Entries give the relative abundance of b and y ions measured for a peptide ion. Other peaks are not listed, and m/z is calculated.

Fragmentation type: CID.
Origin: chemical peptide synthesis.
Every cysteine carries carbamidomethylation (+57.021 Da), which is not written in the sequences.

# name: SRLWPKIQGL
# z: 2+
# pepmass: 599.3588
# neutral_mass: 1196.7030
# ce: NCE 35
m/z | RelativeIntensity | Annotation
189.1234 | 1 | y2
244.1404 | 5 | b2
317.1819 | 9 | y3
328.2105 | 1 | y6^2+
357.2245 | 6 | b3
384.7294 | 2 | b6^2+
421.2502 | 1 | y7^2+
430.2660 | 4 | y4
441.2714 | 6 | b7^2+
477.7922 | 3 | y8^2+
505.3007 | 16 | b8^2+
533.8115 | 18 | b9^2+
543.3038 | 100 | b4
558.3610 | 4 | y5
640.3566 | 4 | b5
655.4138 | 36 | y6
768.4515 | 24 | b6
841.4930 | 4 | y7
881.5356 | 34 | b7
954.5771 | 4 | y8
1009.5942 | 1 | b8
1066.6156 | 1 | b9

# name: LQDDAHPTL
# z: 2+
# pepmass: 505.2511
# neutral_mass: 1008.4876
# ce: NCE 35
m/z | RelativeIntensity | Annotation
233.1496 | 2 | y2
234.1343 | 1 | y4^2+
242.1499 | 32 | b2
327.1663 | 1 | y6^2+
330.2024 | 18 | y3
357.1768 | 6 | b3
384.6798 | 1 | y7^2+
389.1799 | 1 | b7^2+
439.7038 | 27 | b8^2+
448.7090 | 15 | y8^2+
467.2613 | 4 | y4
472.2038 | 6 | b4
538.2984 | 10 | y5
543.2409 | 2 | b5
653.3253 | 9 | y6
680.2998 | 18 | b6
768.3522 | 100 | y7
777.3526 | 1 | b7
878.4003 | 2 | b8
896.4108 | 5 | y8

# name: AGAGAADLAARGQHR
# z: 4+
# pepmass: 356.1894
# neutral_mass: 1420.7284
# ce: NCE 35
m/z | RelativeIntensity | Annotation
129.0659 | 11 | b2
166.4241 | 1 | y4^3+
175.1190 | 4 | y1
200.1030 | 4 | b3
220.6219 | 1 | y3^2+
242.1369 | 2 | y6^3+
249.1326 | 1 | y4^2+
257.1244 | 3 | b4
265.8159 | 7 | y7^3+
303.5106 | 23 | y8^3+
312.1779 | 1 | y2
327.1831 | 4 | y5^2+
328.1616 | 23 | b5
341.8529 | 11 | y9^3+
362.7017 | 39 | y6^2+
365.5320 | 6 | y10^3+
389.2110 | 8 | y11^3+
398.2202 | 100 | y7^2+
408.2182 | 28 | y12^3+
416.5462 | 1 | b14^3+
431.8972 | 55 | y13^3+
450.9044 | 29 | y14^3+
454.7623 | 23 | y8^2+
463.2462 | 1 | b11^2+
497.2579 | 2 | y4
512.2758 | 16 | y9^2+
514.2256 | 25 | b7
547.7943 | 10 | y10^2+
583.3129 | 4 | y11^2+
611.8236 | 8 | y12^2+
624.3156 | 1 | b14^2+
627.3097 | 6 | b8
653.3590 | 1 | y5
698.3468 | 1 | b9
724.3961 | 1 | y6
795.4332 | 1 | y7

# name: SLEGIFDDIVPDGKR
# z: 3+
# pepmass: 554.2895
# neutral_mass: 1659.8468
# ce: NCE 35
m/z | RelativeIntensity | Annotation
175.1190 | 1 | y1
180.6213 | 1 | y3^2+
201.1234 | 7 | b2
238.1348 | 1 | y4^2+
286.6612 | 1 | y5^2+
303.2139 | 1 | y2
330.1660 | 3 | b3
336.1954 | 1 | y6^2+
360.2354 | 1 | y3
387.1874 | 1 | b4
392.7374 | 1 | y7^2+
450.2509 | 1 | y8^2+
500.2715 | 3 | b5
507.7644 | 3 | y9^2+
572.3151 | 2 | y5
581.2986 | 20 | y10^2+
637.8406 | 4 | y11^2+
647.3399 | 1 | b6
666.3513 | 36 | y12^2+
671.3835 | 1 | y6
730.8726 | 100 | y13^2+
743.8748 | 1 | b14^2+
762.3668 | 1 | b7
784.4676 | 1 | y7
787.4147 | 1 | y14^2+
877.3938 | 1 | b8
899.4945 | 1 | y8
990.4778 | 1 | b9
1014.5214 | 1 | y9
1089.5463 | 1 | b10
1161.5898 | 1 | y10
1301.6260 | 1 | b12

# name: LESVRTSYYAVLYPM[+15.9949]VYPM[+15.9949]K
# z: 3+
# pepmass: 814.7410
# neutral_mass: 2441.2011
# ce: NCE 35
m/z | RelativeIntensity | Annotation
243.1339 | 1 | b2
277.6358 | 1 | y4^2+
293.1714 | 2 | b5^2+
294.1482 | 1 | y2
327.1700 | 4 | y5^2+
330.1660 | 1 | b3
387.2112 | 2 | b7^2+
391.2010 | 29 | y3
429.2344 | 6 | b4
449.2141 | 29 | y7^2+
468.7429 | 1 | b8^2+
530.7457 | 10 | y8^2+
550.2745 | 2 | b9^2+
554.2643 | 58 | y4
585.3355 | 10 | b5
585.7931 | 10 | b10^2+
587.2878 | 8 | y9^2+
635.3273 | 34 | b11^2+
636.8220 | 9 | y10^2+
653.3327 | 6 | y5
672.3405 | 4 | y11^2+
686.3832 | 3 | b6
691.8694 | 51 | b12^2+
773.4010 | 62 | b13^2+
773.4152 | 62 | b7
800.3681 | 15 | y6
878.9199 | 1 | y14^2+
895.4451 | 8 | b15^2+
897.4209 | 100 | y7
929.4437 | 1 | y15^2+
936.4785 | 9 | b8
944.9793 | 29 | b16^2+
1007.4943 | 2 | y16^2+
1026.5110 | 56 | b17^2+
1057.0284 | 1 | y17^2+
1060.4843 | 49 | y8
1075.0374 | 3 | b18^2+
1099.5419 | 9 | b9
1100.5444 | 3 | y18^2+
1170.5790 | 4 | b10
1173.5682 | 14 | y9
1269.6473 | 14 | b11
1343.6738 | 2 | y11
1382.7314 | 14 | b12
1545.7948 | 10 | b13

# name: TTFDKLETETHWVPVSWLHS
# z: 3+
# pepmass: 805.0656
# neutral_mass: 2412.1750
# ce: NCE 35
m/z | RelativeIntensity | Annotation
243.1088 | 6 | y2
297.1501 | 1 | b5^2+
315.1557 | 1 | y5^2+
350.1711 | 1 | b3
356.1928 | 6 | y3
413.2163 | 5 | y7^2+
418.2134 | 1 | b7^2+
465.1980 | 8 | b4
468.7373 | 2 | b8^2+
533.2586 | 1 | b9^2+
542.2722 | 4 | y4
593.2930 | 6 | b5
624.3196 | 12 | y10^2+
629.3042 | 14 | y5
652.3119 | 43 | b11^2+
674.8435 | 29 | y11^2+
706.3770 | 10 | b6
728.3726 | 9 | y6
739.3647 | 22 | y12^2+
745.3515 | 77 | b12^2+
789.8886 | 12 | y13^2+
794.8857 | 79 | b13^2+
825.4254 | 100 | y7
835.4196 | 9 | b7
843.4121 | 4 | b14^2+
854.4099 | 6 | y14^2+
892.9464 | 10 | b15^2+
924.4938 | 35 | y8
936.4623 | 11 | b16^2+
936.4673 | 11 | b8
974.9995 | 7 | y16^2+
1032.5129 | 9 | y17^2+
1065.5099 | 18 | b9
1110.5731 | 30 | y9
1154.5735 | 1 | b19^2+
1156.5709 | 1 | y19^2+
1166.5576 | 11 | b10
1247.6320 | 2 | y10
1303.6165 | 5 | b11
1348.6797 | 2 | y11
1489.6958 | 1 | b12
1578.7699 | 2 | y13
1588.7642 | 5 | b13
1784.8854 | 1 | b15

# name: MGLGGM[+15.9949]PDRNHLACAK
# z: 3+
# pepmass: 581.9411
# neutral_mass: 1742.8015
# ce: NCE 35
m/z | RelativeIntensity | Annotation
189.0692 | 5 | b2
218.1499 | 1 | y2
225.1125 | 1 | y4^2+
302.1533 | 7 | b3
350.1840 | 2 | y6^2+
359.1747 | 1 | b4
378.1806 | 2 | y3
407.2054 | 2 | y7^2+
416.1962 | 2 | b5
449.2177 | 7 | y4
466.2099 | 1 | b9^2+
485.2560 | 11 | y8^2+
523.2313 | 3 | b10^2+
542.7695 | 6 | y9^2+
562.3018 | 14 | y5
563.2316 | 30 | b6
591.2958 | 17 | y10^2+
591.7608 | 17 | b11^2+
648.3028 | 8 | b12^2+
660.2844 | 1 | b7
664.8135 | 3 | y11^2+
683.8214 | 3 | b13^2+
693.3243 | 22 | y12^2+
699.3607 | 3 | y6
721.8350 | 88 | y13^2+
763.8367 | 3 | b14^2+
775.3113 | 11 | b8
778.3770 | 35 | y14^2+
799.3552 | 10 | b15^2+
806.8878 | 100 | y15^2+
813.4036 | 2 | y7
931.4124 | 1 | b9
969.5047 | 1 | y8
1045.4553 | 1 | b10
1181.5844 | 1 | y10
1182.5143 | 1 | b11
1295.5984 | 1 | b12